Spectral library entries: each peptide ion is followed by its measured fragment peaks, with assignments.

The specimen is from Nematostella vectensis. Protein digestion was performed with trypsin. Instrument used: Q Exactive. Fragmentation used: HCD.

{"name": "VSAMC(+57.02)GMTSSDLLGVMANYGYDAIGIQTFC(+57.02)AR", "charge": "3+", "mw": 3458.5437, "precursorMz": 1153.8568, "moz": [240.1343, 242.1498, 250.1182, 253.2823, 258.1449, 278.1162, 292.1307, 317.1281, 336.1196, 341.2185, 406.1833, 480.1927, 499.1852, 553.2542, 654.3001, 684.2592, 705.8049, 706.3046, 730.1199, 737.2753, 739.2599, 741.3286, 755.3249, 765.3359, 782.3603, 820.3195, 838.3298, 849.4006, 869.3196, 895.4415, 936.4280, 952.4646, 965.4285, 971.3905, 1008.4941, 1009.4988, 1057.4957, 1065.5499, 1109.4197, 1127.4102, 1136.5812, 1187.6057, 1222.4939, 1240.5040, 1251.6124, 1254.5565, 1335.5790, 1336.6636, 1353.5935, 1386.7070, 1410.6168, 1414.6776, 1443.2518, 1471.6989, 1509.6665, 1634.7631, 1684.8562, 1731.8075, 1748.8082, 1819.8097, 1950.9120, 1951.8441, 1952.9109, 2414.8469], "relInt": [0.034, 0.025, 0.029, 0.042, 0.072, 0.020, 0.032, 0.068, 0.031, 0.025, 0.195, 0.021, 0.019, 0.106, 0.205, 0.023, 0.026, 0.035, 0.019, 0.038, 0.022, 0.019, 0.020, 0.029, 0.430, 0.024, 0.037, 0.021, 0.024, 0.134, 0.023, 1.000, 0.027, 0.026, 0.028, 0.033, 0.024, 0.269, 0.022, 0.068, 0.142, 0.022, 0.029, 0.078, 0.206, 0.026, 0.037, 0.103, 0.039, 0.095, 0.083, 0.100, 0.026, 0.329, 0.072, 0.091, 0.064, 0.031, 0.095, 0.036, 0.026, 0.069, 0.030, 0.026], "assignment": ["b3-H2O", "internal-IQ", "", "", "b3", "", "", "internal-MAN", "internal-GYD", "", "y3", "internal-MANY", "internal-YGYD", "y4", "y5", "", "", "", "", "b7", "", "", "", "y6-NH3", "y6", "b8-H2O", "b8", "", "", "y7", "", "y8", "", "", "", "", "", "y9", "b11-H2O", "b11", "y10", "", "b12-H2O", "b12", "y11", "", "b13-H2O", "", "b13", "", "b14", "y12", "", "y13", "b15", "y14", "", "", "y15", "y16", "y17", "", "", ""]}
Confidence: 0.99